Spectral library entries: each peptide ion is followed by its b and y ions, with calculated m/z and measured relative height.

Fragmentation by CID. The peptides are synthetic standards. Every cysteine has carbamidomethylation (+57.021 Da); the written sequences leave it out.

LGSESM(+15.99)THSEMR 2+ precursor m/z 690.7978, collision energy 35
(258.145, 9) b(3)
(306.159, 214) y(2)
(387.187, 26) b(4)
(430.184, 16) b(8) 2+
(435.202, 27) y(3)
(454.192, 22) y(7) 2+
(473.700, 6) b(9) 2+
(474.219, 23) b(5)
(497.708, 56) y(8) 2+
(522.234, 253) y(4)
(605.745, 201) y(10) 2+
(634.256, 231) y(11) 2+
(659.293, 999) y(5)
(722.303, 23) b(7)
(760.341, 189) y(6)
(859.361, 111) b(8)
(907.376, 85) y(7)
(946.393, 61) b(9)
(994.408, 211) y(8)
(1075.436, 211) b(10)
(1206.477, 12) b(11)
(1210.483, 21) y(10)

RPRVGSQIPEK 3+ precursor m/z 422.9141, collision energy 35
(138.581, 1) y(2) 2+
(147.113, 48) y(1)
(187.108, 1) y(3) 2+
(205.635, 5) b(3) 2+
(243.650, 1) y(4) 2+
(254.161, 7) b(2)
(255.169, 3) b(4) 2+
(276.155, 8) y(2)
(327.196, 8) b(6) 2+
(373.208, 87) y(3)
(379.706, 3) y(7) 2+
(391.225, 118) b(7) 2+
(410.262, 4) b(3)
(429.240, 1) y(8) 2+
(447.767, 291) b(8) 2+
(486.292, 10) y(4)
(496.293, 32) b(9) 2+
(507.291, 4) y(9) 2+
(509.331, 2) b(4)
(555.817, 38) y(10) 2+
(560.815, 999) b(10) 2+
(566.352, 1) b(5)
(614.351, 2) y(5)
(653.384, 2) b(6)
(701.383, 1) y(6)
(758.404, 3) y(7)
(781.443, 7) b(7)
(857.473, 2) y(8)
(894.527, 4) b(8)
(991.580, 1) b(9)
(1110.627, 1) y(10)

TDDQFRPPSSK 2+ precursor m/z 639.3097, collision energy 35
(217.082, 47) b(2)
(234.145, 28) y(2)
(258.145, 3) y(5) 2+
(321.177, 15) y(3)
(332.109, 58) b(3)
(336.195, 1) y(6) 2+
(382.172, 4) b(6) 2+
(409.730, 6) y(7) 2+
(418.230, 31) y(4)
(430.698, 7) b(7) 2+
(460.167, 50) b(4)
(473.759, 356) y(8) 2+
(479.225, 23) b(8) 2+
(515.282, 631) y(5)
(522.741, 70) b(9) 2+
(531.272, 999) y(9) 2+
(566.257, 19) b(10) 2+
(588.786, 137) y(10) 2+
(607.236, 328) b(5)
(671.383, 278) y(6)
(763.337, 674) b(6)
(818.452, 280) y(7)
(860.390, 27) b(7)
(946.510, 66) y(8)
(957.442, 9) b(8)
(1044.474, 82) b(9)
(1061.537, 74) y(9)
(1131.506, 92) b(10)
(1176.564, 6) y(10)

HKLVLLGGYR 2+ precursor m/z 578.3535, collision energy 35
(175.119, 60) y(1)
(266.161, 210) b(2)
(283.158, 8) y(5) 2+
(296.202, 9) b(5) 2+
(338.182, 31) y(2)
(379.245, 140) b(3)
(381.255, 22) b(7) 2+
(389.235, 36) y(7) 2+
(395.204, 52) y(3)
(452.225, 170) y(4)
(478.314, 127) b(4)
(491.298, 45) b(9) 2+
(509.824, 401) y(9) 2+
(565.309, 228) y(5)
(591.398, 75) b(5)
(678.393, 271) y(6)
(704.482, 109) b(6)
(761.503, 45) b(7)
(777.462, 475) y(7)
(818.525, 38) b(8)
(890.546, 999) y(8)
(981.588, 66) b(9)
(1018.641, 75) y(9)

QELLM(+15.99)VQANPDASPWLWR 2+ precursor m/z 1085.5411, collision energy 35
(361.198, 92) y(2)
(371.193, 22) b(3)
(474.282, 57) y(3)
(484.277, 11) b(4)
(564.285, 4) y(9) 2+
(621.307, 5) y(10) 2+
(631.312, 29) b(5)
(656.825, 1) y(11) 2+
(660.362, 10) y(4)
(730.380, 63) b(6)
(757.414, 539) y(5)
(770.389, 14) y(13) 2+
(844.446, 339) y(6)
(858.439, 52) b(7)
(900.448, 60) y(15) 2+
(915.484, 199) y(7)
(929.476, 95) b(8)
(956.991, 24) y(16) 2+
(1021.512, 44) y(17) 2+
(1030.510, 54) y(8)
(1043.519, 325) b(9)
(1127.563, 999) y(9)
(1140.572, 16) b(10)
(1241.606, 396) y(10)
(1255.599, 61) b(11)
(1312.643, 278) y(11)
(1326.636, 113) b(12)
(1413.668, 134) b(13)
(1440.702, 283) y(12)
(1510.721, 6) b(14)
(1539.770, 124) y(13)
(1686.806, 60) y(14)
(1696.800, 23) b(15)
(1799.890, 14) y(15)
(1809.884, 42) b(16)
(1912.974, 2) y(16)
(1995.963, 38) b(17)

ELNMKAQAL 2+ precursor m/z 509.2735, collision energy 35
(203.139, 729) y(2)
(243.134, 232) b(2)
(308.660, 3) b(5) 2+
(331.189, 106) y(6) 2+
(331.198, 106) y(3)
(357.177, 129) b(3)
(388.210, 313) y(7) 2+
(402.235, 266) y(4)
(408.208, 42) b(7) 2+
(443.726, 684) b(8) 2+
(444.752, 40) y(8) 2+
(488.217, 131) b(4)
(530.330, 999) y(5)
(616.312, 52) b(5)
(661.370, 294) y(6)
(687.349, 54) b(6)
(775.413, 715) y(7)
(815.408, 403) b(7)
(886.445, 223) b(8)
(888.497, 8) y(8)

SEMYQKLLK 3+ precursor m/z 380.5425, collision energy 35
(147.113, 7) y(1)
(187.144, 3) y(3) 2+
(217.082, 119) b(2)
(251.192, 7) y(4) 2+
(260.197, 7) y(2)
(315.221, 4) y(5) 2+
(348.122, 7) b(3)
(373.281, 11) y(3)
(384.173, 1) b(6) 2+
(396.753, 81) y(6) 2+
(440.715, 3) b(7) 2+
(462.273, 999) y(7) 2+
(497.257, 3) b(8) 2+
(501.376, 9) y(4)
(511.186, 3) b(4)
(526.794, 51) y(8) 2+
(629.434, 13) y(5)
(639.244, 2) b(5)
(767.339, 2) b(6)
(792.498, 7) y(6)
(880.423, 3) b(7)
(923.538, 1) y(7)

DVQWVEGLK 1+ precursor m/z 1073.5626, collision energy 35
(317.218, 118) y(3)
(343.161, 216) b(3)
(446.261, 444) y(4)
(529.241, 655) b(4)
(545.329, 442) y(5)
(628.309, 412) b(5)
(731.409, 722) y(6)
(757.352, 318) b(6)
(814.373, 732) b(7)
(859.467, 290) y(7)
(927.457, 801) b(8)
(958.536, 999) y(8)

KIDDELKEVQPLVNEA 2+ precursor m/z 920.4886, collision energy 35
(333.140, 39) y(3)
(357.213, 41) b(3)
(432.209, 27) y(4)
(472.240, 95) b(4)
(486.256, 4) b(8) 2+
(545.293, 12) y(5)
(563.809, 1) y(10) 2+
(601.283, 36) b(5)
(620.351, 7) y(11) 2+
(642.346, 631) y(6)
(648.346, 21) b(11) 2+
(704.888, 64) b(12) 2+
(714.367, 114) b(6)
(742.386, 5) y(13) 2+
(754.422, 423) b(13) 2+
(770.404, 182) y(7)
(811.443, 233) b(14) 2+
(842.462, 150) b(7)
(856.441, 47) y(15) 2+
(869.473, 48) y(8)
(875.965, 551) b(15) 2+
(971.504, 62) b(8)
(998.515, 32) y(9)
(1070.573, 377) b(9)
(1126.610, 82) y(10)
(1198.631, 999) b(10)
(1239.694, 48) y(11)
(1295.684, 25) b(11)
(1368.737, 133) y(12)
(1408.768, 107) b(12)
(1483.764, 54) y(13)
(1507.837, 166) b(13)
(1598.791, 38) y(14)
(1621.880, 5) b(14)
(1711.875, 15) y(15)

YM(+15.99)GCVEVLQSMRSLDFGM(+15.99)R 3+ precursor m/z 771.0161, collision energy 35
(311.106, 57) b(2)
(321.139, 5) y(5) 2+
(322.154, 16) y(2)
(368.127, 11) b(3)
(379.176, 5) y(3)
(421.197, 1) y(7) 2+
(499.248, 7) y(8) 2+
(526.244, 122) y(4)
(528.158, 36) b(4)
(564.768, 12) y(9) 2+
(608.284, 53) y(10) 2+
(627.227, 36) b(5)
(641.271, 41) y(5)
(672.313, 81) y(11) 2+
(728.855, 121) y(12) 2+
(735.831, 47) b(12) 2+
(754.355, 71) y(6)
(756.269, 46) b(6)
(779.347, 7) b(13) 2+
(835.889, 11) b(14) 2+
(841.387, 12) y(7)
(842.911, 194) y(14) 2+
(855.338, 14) b(7)
(892.445, 127) y(15) 2+
(893.402, 153) b(15) 2+
(966.936, 7) b(16) 2+
(972.460, 43) y(16) 2+
(995.447, 6) b(17) 2+
(997.488, 15) y(8)
(1000.971, 999) y(17) 2+
(1068.965, 11) b(18) 2+
(1074.489, 28) y(18) 2+
(1096.480, 8) b(9)
(1128.529, 6) y(9)
(1183.512, 7) b(10)
(1314.553, 3) b(11)
(1343.620, 1) y(11)
(1557.686, 1) b(13)

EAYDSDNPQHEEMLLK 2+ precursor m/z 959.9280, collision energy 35
(364.150, 27) b(3)
(373.281, 57) y(3)
(504.321, 109) y(4)
(562.792, 20) y(9) 2+
(566.209, 7) b(5)
(619.814, 210) y(10) 2+
(633.364, 96) y(5)
(643.750, 30) b(11) 2+
(677.327, 40) y(11) 2+
(681.236, 71) b(6)
(708.271, 57) b(12) 2+
(720.843, 382) y(12) 2+
(762.407, 217) y(6)
(773.791, 113) b(13) 2+
(778.357, 332) y(13) 2+
(795.279, 129) b(7)
(830.333, 223) b(14) 2+
(859.888, 272) y(14) 2+
(892.332, 31) b(8)
(895.407, 639) y(15) 2+
(899.466, 269) y(7)
(1020.391, 31) b(9)
(1027.524, 46) y(8)
(1124.577, 999) y(9)
(1157.449, 99) b(10)
(1238.620, 447) y(10)
(1286.492, 89) b(11)
(1353.647, 59) y(11)
(1415.535, 100) b(12)
(1440.679, 102) y(12)
(1546.575, 150) b(13)
(1555.706, 34) y(13)
(1659.659, 215) b(14)
(1718.769, 6) y(14)
(1772.743, 185) b(15)
(1789.806, 33) y(15)

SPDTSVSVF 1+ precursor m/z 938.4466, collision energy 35
(265.155, 3) y(2)
(300.119, 28) b(3)
(352.187, 9) y(3)
(401.167, 180) b(4)
(451.255, 24) y(4)
(488.199, 90) b(5)
(538.287, 22) y(5)
(587.267, 558) b(6)
(639.335, 88) y(6)
(674.299, 322) b(7)
(773.368, 999) b(8)
(851.415, 18) y(8)

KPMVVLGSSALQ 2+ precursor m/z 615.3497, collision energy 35
(226.155, 22) b(2)
(260.160, 197) y(2)
(331.198, 31) y(3)
(334.712, 1) b(6) 2+
(357.195, 20) b(3)
(363.223, 2) b(7) 2+
(418.230, 52) y(4)
(450.255, 5) b(9) 2+
(456.264, 224) b(4)
(485.773, 91) b(10) 2+
(505.262, 38) y(5)
(542.315, 193) b(11) 2+
(555.332, 264) b(5)
(562.283, 230) y(6)
(668.416, 300) b(6)
(675.367, 216) y(7)
(725.438, 57) b(7)
(774.436, 147) y(8)
(812.470, 109) b(8)
(873.504, 13) y(9)
(899.502, 75) b(9)
(970.539, 390) b(10)
(1004.544, 20) y(10)
(1083.623, 999) b(11)
(1101.597, 8) y(11)

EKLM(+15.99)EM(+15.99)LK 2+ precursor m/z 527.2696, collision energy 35
(258.145, 3) b(2)
(260.197, 4) y(2)
(268.641, 1) y(4) 2+
(324.157, 1) b(5) 2+
(371.229, 10) b(3)
(397.675, 1) b(6) 2+
(398.701, 4) y(6) 2+
(407.232, 18) y(3)
(454.217, 15) b(7) 2+
(462.748, 34) y(7) 2+
(518.264, 999) b(4)
(536.275, 14) y(4)
(647.307, 7) b(5)
(683.310, 26) y(5)
(794.342, 1) b(6)
(796.394, 71) y(6)
(907.426, 9) b(7)
(924.489, 1) y(7)